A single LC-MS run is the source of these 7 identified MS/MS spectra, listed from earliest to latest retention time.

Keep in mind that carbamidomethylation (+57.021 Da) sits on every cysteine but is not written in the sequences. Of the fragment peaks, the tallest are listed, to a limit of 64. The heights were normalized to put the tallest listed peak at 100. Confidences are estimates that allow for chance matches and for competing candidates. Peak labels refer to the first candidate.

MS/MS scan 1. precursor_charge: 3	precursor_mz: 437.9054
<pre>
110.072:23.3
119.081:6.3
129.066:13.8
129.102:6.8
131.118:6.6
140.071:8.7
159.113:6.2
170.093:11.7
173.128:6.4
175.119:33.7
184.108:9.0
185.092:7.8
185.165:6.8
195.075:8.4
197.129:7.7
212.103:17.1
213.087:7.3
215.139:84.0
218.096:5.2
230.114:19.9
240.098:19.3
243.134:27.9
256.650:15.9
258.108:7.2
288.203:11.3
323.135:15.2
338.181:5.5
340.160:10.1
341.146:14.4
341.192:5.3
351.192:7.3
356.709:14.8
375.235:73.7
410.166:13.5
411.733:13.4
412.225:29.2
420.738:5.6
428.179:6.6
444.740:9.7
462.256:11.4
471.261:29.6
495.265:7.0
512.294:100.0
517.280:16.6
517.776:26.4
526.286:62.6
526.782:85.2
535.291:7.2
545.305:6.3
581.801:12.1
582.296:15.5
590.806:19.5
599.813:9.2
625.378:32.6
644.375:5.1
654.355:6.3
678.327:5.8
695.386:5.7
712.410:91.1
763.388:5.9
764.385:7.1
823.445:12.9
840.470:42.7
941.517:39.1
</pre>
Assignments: 512.29 y4, 712.41 y6, 526.78 y9-NH3²⁺, 215.14 a2, 375.24 y3, 526.29 y9-H2O²⁺, 840.47 y7, 941.52 y8, 175.12 y1, 625.38 y5, 471.26 y8²⁺, 412.23 y7-NH3²⁺, 243.13 b2, 110.07 Imm-H, 230.11 QT internal, 590.81 y10-H2O²⁺, 212.10 QT-H2O internal, 256.65 y4²⁺, 356.71 y6²⁺, 411.73 y7-H2O²⁺, 823.45 y7-NH3, 462.26 y8-H2O²⁺, 288.20 y2, 599.81 y10²⁺, 535.29 y9²⁺, 258.11 Q[Deamidated]Q internal, 495.27 y4-NH3, 695.39 y6-NH3, 420.74 y7²⁺, 338.18 SLH internal
Interpretation: LQ[Deamidated]QTQSLHSLR (0.99)
Calculated mass: 1310.6943 Da
Explained intensity: 74%
Bond coverage: 10 of 10

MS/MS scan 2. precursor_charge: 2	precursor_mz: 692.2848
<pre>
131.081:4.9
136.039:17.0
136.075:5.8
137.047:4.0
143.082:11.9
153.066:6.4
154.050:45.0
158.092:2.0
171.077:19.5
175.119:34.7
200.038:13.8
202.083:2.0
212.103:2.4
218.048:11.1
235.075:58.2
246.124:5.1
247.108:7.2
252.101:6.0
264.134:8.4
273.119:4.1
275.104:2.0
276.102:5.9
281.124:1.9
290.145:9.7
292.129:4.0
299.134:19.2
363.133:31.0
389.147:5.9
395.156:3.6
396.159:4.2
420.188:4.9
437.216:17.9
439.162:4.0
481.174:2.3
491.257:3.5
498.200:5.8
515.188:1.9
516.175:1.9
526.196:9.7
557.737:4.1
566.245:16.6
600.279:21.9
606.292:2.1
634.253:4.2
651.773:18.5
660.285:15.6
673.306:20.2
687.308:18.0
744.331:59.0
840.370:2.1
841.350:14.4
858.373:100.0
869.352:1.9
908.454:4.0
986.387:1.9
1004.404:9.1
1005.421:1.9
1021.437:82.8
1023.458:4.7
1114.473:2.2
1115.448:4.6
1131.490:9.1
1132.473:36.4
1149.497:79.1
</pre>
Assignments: 858.37 y7, 1021.44 y8, 1149.50 y9, 744.33 y6, 235.08 b2, 1132.47 y9-NH3, 175.12 y1, 363.13 b3, 600.28 y4, 171.08 b2-CH4SO, 299.13 b3-CH4SO, 687.31 y5, 437.22 y3, 566.25 y9-H2O²⁺, 660.29 precursor-CH4SO²⁺, 841.35 y7-NH3, 290.15 y2, 526.20 b4, 1004.40 y8-NH3, 1131.49 y9-H2O, 264.13 QY-CO internal, 276.10 M[Oxidation]Q internal, 136.08 Imm-Y, 498.20 a4, 420.19 y3-NH3, 273.12 y2-NH3, 439.16 M[Oxidation]QY internal, 292.13 QY internal, 840.37 y7-H2O, 158.09 y1-NH3
Interpretation: SM[Oxidation]QYNGSYFDR (0.99)
Calculated mass: 1382.5561 Da
Explained intensity: 75%
Bond coverage: 9 of 10

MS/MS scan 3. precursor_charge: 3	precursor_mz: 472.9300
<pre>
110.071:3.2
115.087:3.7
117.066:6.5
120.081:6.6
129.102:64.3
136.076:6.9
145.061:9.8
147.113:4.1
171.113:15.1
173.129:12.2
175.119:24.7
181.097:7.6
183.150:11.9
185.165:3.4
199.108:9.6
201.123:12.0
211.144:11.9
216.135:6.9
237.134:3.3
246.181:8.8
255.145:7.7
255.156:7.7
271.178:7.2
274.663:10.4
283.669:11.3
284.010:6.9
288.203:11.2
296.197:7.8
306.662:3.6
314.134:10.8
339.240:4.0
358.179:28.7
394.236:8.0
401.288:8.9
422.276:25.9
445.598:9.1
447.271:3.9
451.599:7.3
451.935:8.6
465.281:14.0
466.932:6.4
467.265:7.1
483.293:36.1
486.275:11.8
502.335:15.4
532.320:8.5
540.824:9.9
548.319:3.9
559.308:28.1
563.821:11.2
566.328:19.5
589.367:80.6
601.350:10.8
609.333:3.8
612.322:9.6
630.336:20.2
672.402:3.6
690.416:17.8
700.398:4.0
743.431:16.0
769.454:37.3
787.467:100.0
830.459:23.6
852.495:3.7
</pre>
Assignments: 787.47 y7, 589.37 y5, 769.45 y7-H2O, 483.29 b5, 358.18 PLM[Oxidation] internal, 175.12 y1, 566.33 b6-CH4SO, 690.42 y6, 502.34 y4, 171.11 PT-CO internal, 465.28 b5-H2O, 211.14 PL internal, 183.15 PL-CO internal, 486.28 KPLM[Oxidation] internal, 563.82 y10-H2O²⁺, 288.20 y2, 145.06 b2, 612.32 b6-H2O, 199.11 PT internal, 401.29 y3, 451.94 precursor-CH4SO³⁺ 13C, 394.24 y7²⁺, 255.15 b3-H2O, 181.10 PT-H2O internal, 451.60 precursor-CH4SO³⁺, 271.18 y2-NH3, 467.27 precursor-H2O³⁺ 13C, 216.14 SK internal, 117.07 a2, 466.93 precursor-H2O³⁺, 339.24 KPL internal, 306.66 b6-H2O²⁺, 672.40 y6-H2O
Interpretation: GSKPLM[Oxidation]PTSTILR (0.90)
Calculated mass: 1415.7806 Da
Explained intensity: 62%
Bond coverage: 9 of 12

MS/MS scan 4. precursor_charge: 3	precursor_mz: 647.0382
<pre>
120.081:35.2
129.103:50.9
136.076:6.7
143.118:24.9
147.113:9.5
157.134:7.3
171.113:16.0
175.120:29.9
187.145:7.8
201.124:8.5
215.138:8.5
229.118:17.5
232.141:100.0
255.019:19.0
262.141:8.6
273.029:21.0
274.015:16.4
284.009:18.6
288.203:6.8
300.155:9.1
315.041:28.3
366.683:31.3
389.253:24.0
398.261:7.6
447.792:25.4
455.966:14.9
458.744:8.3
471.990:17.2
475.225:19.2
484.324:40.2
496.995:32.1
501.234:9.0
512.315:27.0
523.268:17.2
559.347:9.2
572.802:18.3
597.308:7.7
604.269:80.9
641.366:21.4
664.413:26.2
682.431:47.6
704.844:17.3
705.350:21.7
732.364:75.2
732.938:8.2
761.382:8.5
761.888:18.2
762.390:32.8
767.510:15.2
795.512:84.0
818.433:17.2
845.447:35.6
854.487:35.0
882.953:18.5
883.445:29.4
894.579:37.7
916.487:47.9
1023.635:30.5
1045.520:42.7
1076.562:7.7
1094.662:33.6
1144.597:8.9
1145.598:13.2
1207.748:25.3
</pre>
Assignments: 232.14 y2, 795.51 b7, 604.27 y5, 732.36 y6, 916.49 y8, 682.43 b6, 1045.52 y9, 484.32 b4, 894.58 b8, 845.45 y7, 854.49 b15²⁺, 1094.66 b10, 366.68 y6²⁺, 1023.64 b9, 175.12 y1, 512.32 b9²⁺, 664.41 b6-H2O, 447.79 b8²⁺, 1207.75 b11, 389.25 b7-H2O²⁺, 641.37 precursor-NH3³⁺, 475.23 y4, 572.80 y10²⁺, 229.12 VE internal, 523.27 y9²⁺, 767.51 a7, 300.16 VEA internal, 501.23 KEQD internal, 1144.60 y10, 215.14 TI internal, 201.12 VE-CO internal, 458.74 y8²⁺, 732.94 b13²⁺, 187.15 TI-CO internal, 398.26 b7²⁺
Interpretation: RTIIPTLVEAIKEQDGR (0.99)
Calculated mass: 1938.0898 Da
Explained intensity: 67%
Bond coverage: 11 of 16

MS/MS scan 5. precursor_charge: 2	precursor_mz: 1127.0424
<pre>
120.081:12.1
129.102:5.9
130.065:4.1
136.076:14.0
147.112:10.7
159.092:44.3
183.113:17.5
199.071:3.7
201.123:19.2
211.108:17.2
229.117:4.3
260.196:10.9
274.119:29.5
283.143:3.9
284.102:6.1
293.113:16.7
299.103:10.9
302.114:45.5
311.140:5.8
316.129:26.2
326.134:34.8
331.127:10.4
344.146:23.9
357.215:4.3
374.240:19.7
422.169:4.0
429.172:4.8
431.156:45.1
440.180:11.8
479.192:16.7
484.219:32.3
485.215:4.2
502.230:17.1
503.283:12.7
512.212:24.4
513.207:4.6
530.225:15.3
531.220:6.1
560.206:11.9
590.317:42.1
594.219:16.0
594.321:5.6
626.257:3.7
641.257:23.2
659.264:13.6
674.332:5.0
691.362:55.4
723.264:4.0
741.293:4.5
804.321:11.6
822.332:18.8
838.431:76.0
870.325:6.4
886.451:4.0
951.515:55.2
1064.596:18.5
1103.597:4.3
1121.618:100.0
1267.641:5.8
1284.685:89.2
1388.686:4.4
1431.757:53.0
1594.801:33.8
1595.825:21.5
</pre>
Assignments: 1121.62 y10, 1284.69 y11, 838.43 y7, 691.36 y6, 951.52 y8, 1431.76 y12, 302.11 DW internal, 431.16 DWE internal, 159.09 Imm-W, 590.32 y5, 326.13 b3-H2O, 1594.80 y13, 274.12 DW-CO internal, 316.13 WE internal, 512.21 b4-H2O, 344.15 b3, 641.26 b5-H2O, 374.24 y3, 201.12 a2, 822.33 b6, 1064.60 y9, 211.11 b2-H2O, 502.23 a4, 479.19 WEY internal, 293.11 EY internal, 594.22 DWEY internal, 530.23 b4, 136.08 Imm-Y, 659.26 b5, 503.28 y4, 120.08 Imm-F, 440.18 EYF internal, 804.32 b6-H2O, 260.20 y2, 147.11 y1, 331.13 SEN internal, 129.10 y1-H2O, 311.14 YF internal, 1267.64 y11-NH3, 674.33 y6-NH3, 357.22 y3-NH3, 1103.60 y10-H2O, 229.12 b2, 422.17 EYF-H2O internal, 283.14 YF-CO internal, 626.26 WEYF internal
Interpretation: EVDWEYFYGLLFTSENLK (0.99)
Calculated mass: 2252.0678 Da
Explained intensity: 88%
Bond coverage: 16 of 17

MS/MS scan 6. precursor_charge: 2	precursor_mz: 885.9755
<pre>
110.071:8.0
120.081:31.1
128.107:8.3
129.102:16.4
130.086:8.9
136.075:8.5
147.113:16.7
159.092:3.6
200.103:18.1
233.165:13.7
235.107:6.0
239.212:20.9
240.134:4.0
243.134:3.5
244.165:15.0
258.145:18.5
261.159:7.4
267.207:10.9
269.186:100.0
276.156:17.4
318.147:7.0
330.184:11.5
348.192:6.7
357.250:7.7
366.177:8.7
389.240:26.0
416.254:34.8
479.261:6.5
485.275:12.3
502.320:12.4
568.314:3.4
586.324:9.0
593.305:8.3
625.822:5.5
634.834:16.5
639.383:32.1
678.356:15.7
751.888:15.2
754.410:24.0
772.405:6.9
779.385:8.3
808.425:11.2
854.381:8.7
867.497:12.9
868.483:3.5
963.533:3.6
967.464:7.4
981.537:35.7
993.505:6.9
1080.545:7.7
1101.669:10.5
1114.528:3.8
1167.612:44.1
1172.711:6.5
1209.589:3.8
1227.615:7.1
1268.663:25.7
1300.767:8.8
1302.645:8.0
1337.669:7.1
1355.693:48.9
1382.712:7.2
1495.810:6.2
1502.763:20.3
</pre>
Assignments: 269.19 b2, 1355.69 y11, 1167.61 y9, 981.54 y8, 416.25 b3, 639.38 y5, 120.08 Imm-F, 389.24 y3, 1268.66 y10, 754.41 y6, 1502.76 y12, 258.15 y2-H2O, 276.16 y2, 147.11 y1, 634.83 y10²⁺, 129.10 y1-H2O, 678.36 y11²⁺, 751.89 y12²⁺, 233.17 LF-CO internal, 867.50 y7, 502.32 y4, 485.28 b4-H2O, 330.18 LFS-H2O internal, 808.43 y13²⁺, 586.32 b5-H2O, 130.09 y1-NH3, 366.18 LDH internal, 128.11 a1, 110.07 Imm-H, 261.16 LF internal, 1382.71 b11, 772.41 b6-H2O, 348.19 LFS internal, 479.26 LDHI internal, 235.11 FS internal, 159.09 Imm-W, 963.53 y8-H2O, 243.13 IE internal
Interpretation: [Acetyl]-ILFSTWNLDHIIEK (0.99)
Calculated mass: 1769.9352 Da
Explained intensity: 77%
Bond coverage: 13 of 13

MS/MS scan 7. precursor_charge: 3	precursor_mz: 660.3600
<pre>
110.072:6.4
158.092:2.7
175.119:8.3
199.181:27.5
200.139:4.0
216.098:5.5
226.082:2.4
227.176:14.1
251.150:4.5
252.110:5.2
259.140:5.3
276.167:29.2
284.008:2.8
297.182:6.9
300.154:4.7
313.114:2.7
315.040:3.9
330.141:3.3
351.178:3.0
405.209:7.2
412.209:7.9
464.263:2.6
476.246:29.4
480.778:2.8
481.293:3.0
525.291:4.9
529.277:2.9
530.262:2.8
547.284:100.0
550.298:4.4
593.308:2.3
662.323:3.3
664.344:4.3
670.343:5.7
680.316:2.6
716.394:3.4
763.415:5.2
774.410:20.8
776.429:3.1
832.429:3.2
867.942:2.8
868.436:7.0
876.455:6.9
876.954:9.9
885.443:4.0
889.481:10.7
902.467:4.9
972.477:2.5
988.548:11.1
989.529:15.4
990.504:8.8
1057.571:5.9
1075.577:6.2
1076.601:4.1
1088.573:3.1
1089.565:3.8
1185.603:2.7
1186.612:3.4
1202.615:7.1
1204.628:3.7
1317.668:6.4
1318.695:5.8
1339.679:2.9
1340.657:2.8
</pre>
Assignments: 547.28 y5, 476.25 y4, 276.17 y2, 199.18 a2, 774.41 y7, 227.18 b2, 876.95 y16²⁺ 13C, 175.12 y1, 405.21 y3, 1202.62 y11, 868.44 y16-NH3²⁺ 13C, 876.46 y16²⁺, 110.07 Imm-H, 670.34 y12²⁺, 216.10 SQ internal, 259.14 y2-NH3, 252.11 HN internal, 902.47 y8, 300.15 LAD internal, 251.15 LH internal, 1076.60 b10, 885.44 y8-NH3, 330.14 SQN internal, 832.43 y15-NH3²⁺, 1088.57 y10, 351.18 HNV internal, 1339.68 y12, 529.28 y5-H2O, 867.94 y16-NH3²⁺, 530.26 y5-NH3, 158.09 y1-NH3, 464.26 LHNV internal, 972.48 y9-NH3
Interpretation: LLADLLHNVSQNIAAETR with an M+1 precursor (0.90)
Calculated mass: 1977.0643 Da
Explained intensity: 69%
Bond coverage: 11 of 17

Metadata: The sample derives from Homo sapiens. The peptides result from digestion with trypsin. Fragmentation mode: HCD.